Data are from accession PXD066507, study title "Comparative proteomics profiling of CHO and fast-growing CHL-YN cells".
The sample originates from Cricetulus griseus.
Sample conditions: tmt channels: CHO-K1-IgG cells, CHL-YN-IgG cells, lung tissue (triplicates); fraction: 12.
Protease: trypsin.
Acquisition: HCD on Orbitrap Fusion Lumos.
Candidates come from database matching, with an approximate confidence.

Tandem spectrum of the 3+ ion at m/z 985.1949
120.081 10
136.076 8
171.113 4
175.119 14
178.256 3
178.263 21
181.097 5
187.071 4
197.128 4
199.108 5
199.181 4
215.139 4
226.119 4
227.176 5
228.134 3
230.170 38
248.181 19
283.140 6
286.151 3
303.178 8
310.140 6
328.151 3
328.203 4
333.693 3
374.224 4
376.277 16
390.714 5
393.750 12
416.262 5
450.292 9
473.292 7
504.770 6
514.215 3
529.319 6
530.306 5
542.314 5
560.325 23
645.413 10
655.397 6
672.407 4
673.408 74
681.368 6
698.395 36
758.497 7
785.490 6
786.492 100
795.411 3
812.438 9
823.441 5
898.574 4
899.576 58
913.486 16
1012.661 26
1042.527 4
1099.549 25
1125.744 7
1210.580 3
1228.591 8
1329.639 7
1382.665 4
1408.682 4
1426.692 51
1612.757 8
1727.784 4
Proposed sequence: [TMT6plex]-GSVSLIILLTDGEPTEGETNPANIQR
Conf.: firm
Chemical formula: C124[13C]4H214N33[15N]O45
Error: +0.7 ppm
Matched intensity: 81%
Bond coverage: 22 of 25
Precursor neutral mass: 2952.563 Da
Peak labels:
  171.113 PT-CO internal
  175.119 y1
  181.097 PT-H2O internal
  187.071 GE internal
  197.128 LT-H2O internal
  199.108 PT internal
  199.181 LI-CO internal
  215.139 LT internal
  227.176 LI internal
  228.134 NI internal
  230.170 tag ion
  283.140 NPA internal
  286.151 y2-NH3
  303.178 y2
  310.140 EPT-H2O internal
  328.151 EPT internal
  374.224 b2
  416.262 y3
  473.292 b3
  514.215 PTEGE internal
  530.306 y4
  542.314 b4-H2O
  560.325 b4
  645.413 a5
  655.397 b5-H2O
  673.408 b5
  681.368 y6-NH3
  698.395 y6
  758.497 a6
  786.492 b6
  795.411 y7-NH3
  812.438 y7
  899.576 b7
  913.486 y8
  1012.661 b8
  1042.527 y9
  1099.549 y10
  1125.744 b9
  1210.580 y11-H2O
  1228.591 y11
  1329.639 y12
  1408.682 y13-H2O
  1426.692 y13
  1612.757 y15
  1727.784 y16